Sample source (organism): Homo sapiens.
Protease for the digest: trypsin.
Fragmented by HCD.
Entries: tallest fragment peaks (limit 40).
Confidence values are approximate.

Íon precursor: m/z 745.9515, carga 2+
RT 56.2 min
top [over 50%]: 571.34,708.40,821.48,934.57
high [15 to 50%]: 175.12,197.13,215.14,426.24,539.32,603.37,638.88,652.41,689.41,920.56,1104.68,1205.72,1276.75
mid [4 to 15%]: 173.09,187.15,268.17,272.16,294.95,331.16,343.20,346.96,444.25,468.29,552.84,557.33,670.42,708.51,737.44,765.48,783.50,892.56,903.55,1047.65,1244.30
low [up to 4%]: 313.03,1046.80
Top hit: LTATGILLHPWLR
Match confidence: near certain
Competing matches: none in contention
Formula: C71H115N19O16; Mass error: +7.7 ppm; Source protein: Tribbles homolog 3 (TRIB3, Q96RU7); Position in protein: 304-316; Organism: Homo sapiens; Order not shown by the fragments: P10-L12
Fragment annotation: 173.09 int(TA) | 175.12 y1+ | 187.15 a2+ | 197.13 b2-H2O+ | 215.14 b2+ | 268.17 b3-H2O+ | 272.16 int(TGI) | 331.16 int(TATG) | 343.20 int(ATGI) | 426.24 b5-H2O+ | 444.25 b5+ | 539.32 b6-H2O+ | 552.84 y9++ | 557.33 b6+ | 571.34 y4+ | 603.37 y10++ | 638.88 y11++ | 652.41 b7-H2O+ | 670.42 b7+ | 689.41 y12++ | 708.40 y5+ | 737.44 p-NH3++ | 765.48 b8-H2O+ | 783.50 b8+ | 821.48 y6+ | 892.56 a9+ | 920.56 b9+ | 934.57 y7+ | 1047.65 y8+ | 1104.68 y9+ | 1205.72 y10+ | 1276.75 y11+